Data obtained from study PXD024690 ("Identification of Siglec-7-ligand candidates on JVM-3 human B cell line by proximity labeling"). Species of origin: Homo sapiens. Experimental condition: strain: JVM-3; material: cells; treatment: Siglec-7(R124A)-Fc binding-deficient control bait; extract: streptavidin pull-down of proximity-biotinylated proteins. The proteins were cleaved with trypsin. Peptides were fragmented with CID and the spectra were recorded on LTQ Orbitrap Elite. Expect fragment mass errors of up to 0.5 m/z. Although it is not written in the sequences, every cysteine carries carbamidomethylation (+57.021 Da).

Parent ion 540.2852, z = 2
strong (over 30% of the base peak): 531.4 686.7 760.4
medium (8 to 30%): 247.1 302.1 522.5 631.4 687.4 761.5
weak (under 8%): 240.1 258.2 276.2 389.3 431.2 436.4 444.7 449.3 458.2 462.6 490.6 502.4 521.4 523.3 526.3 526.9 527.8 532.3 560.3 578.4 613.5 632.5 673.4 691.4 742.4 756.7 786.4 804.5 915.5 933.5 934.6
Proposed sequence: [Formyl]-YKEELIEK (confidence 90%)
Modifications: formylation on the N-terminus
Monoisotopic mass: 1078.5546 Da
Precursor error: +1.1 ppm
Bonds covered: 6 of 7
Source protein: Ribosomal protein uL24-like (RPL26L1, Q9UNX3)
Protein positions: 135-142
Taxon: Homo sapiens
Marked peaks:
258.2 y2-H2O
276.2 y2
302.1 b2-H2O
389.3 y3
431.2 b3-H2O
449.3 b3
502.4 y4
531.4 p-H2O 2+
560.3 b4-H2O
613.5 y5-H2O
631.4 y5
632.5 y5 13C
673.4 b5-H2O
691.4 b5
742.4 y6-H2O
760.4 y6
761.5 y6 13C
786.4 b6-H2O
804.5 b6
915.5 b7-H2O
933.5 b7
934.6 b7 13C